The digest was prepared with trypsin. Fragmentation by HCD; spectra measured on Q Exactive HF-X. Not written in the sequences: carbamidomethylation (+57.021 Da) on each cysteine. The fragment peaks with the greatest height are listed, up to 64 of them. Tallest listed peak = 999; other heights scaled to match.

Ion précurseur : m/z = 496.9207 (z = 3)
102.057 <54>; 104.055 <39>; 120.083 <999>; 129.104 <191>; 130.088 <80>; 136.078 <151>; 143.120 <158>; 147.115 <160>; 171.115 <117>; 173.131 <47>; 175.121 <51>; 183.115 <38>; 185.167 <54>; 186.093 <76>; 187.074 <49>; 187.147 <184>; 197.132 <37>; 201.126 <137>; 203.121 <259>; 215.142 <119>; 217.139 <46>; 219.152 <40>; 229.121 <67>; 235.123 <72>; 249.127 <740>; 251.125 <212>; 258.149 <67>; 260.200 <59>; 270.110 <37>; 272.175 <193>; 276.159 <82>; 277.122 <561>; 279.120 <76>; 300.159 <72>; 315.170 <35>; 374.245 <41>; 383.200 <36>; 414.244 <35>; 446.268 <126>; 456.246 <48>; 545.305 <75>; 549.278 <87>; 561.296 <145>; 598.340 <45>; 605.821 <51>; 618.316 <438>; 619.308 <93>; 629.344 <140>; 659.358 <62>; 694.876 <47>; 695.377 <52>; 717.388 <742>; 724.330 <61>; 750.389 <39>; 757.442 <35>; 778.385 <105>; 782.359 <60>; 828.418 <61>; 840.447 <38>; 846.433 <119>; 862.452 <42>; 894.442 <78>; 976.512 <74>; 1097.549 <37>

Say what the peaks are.
102.06 imm. E
104.06 imm. M
120.08 imm. F
129.10 y1-H2O
130.09 y1-NH3
147.12 y1
251.13 a2
279.12 b2
300.16 int IGE
374.25 y4
456.25 y9++
549.28 y11++
598.34 y6
605.82 y12++
840.45 y8
1097.55 y11

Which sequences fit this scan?
FMIGEANQSHGLGK [0.98]
Further peaks fit a co-eluting peptide: FEVGDGIEK (2+, m/z 497.25): y2 276.16, b2 277.12, y4 446.27, y5 561.30, y6 618.32, y7 717.39, y8 846.43